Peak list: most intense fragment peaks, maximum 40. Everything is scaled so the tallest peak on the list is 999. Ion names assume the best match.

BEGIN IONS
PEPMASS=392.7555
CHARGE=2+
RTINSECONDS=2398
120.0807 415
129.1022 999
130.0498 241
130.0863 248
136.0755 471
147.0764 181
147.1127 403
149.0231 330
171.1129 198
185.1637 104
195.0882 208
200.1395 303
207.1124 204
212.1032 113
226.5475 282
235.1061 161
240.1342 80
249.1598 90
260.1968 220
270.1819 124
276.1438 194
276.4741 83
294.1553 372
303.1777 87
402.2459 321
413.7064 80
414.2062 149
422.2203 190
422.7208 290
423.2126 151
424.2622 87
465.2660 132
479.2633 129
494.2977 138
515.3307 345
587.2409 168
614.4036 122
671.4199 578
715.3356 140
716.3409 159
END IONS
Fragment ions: [(303.1777, "y3 +GRA"), (402.2459, "y4 +V"), (515.3307, "y5 +I"), (614.4036, "y6 +V"), (671.4199, "y7 +G"), (171.1129, "b2 +IG"), (270.1819, "b3 +V")]
Best match: IGVIVGRA, 99%
Modified residues: none; Formula: C35H65N11O9; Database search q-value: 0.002; Species: Fervidobacterium changbaicum; Peptide ends: one end was not made by the enzyme; Order not fixed by the main ion series: G6-A8

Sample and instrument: Source organism: Fervidobacterium changbaicum. The peptides come from proteins digested with trypsin. The instrument was Orbitrap Exploris 480.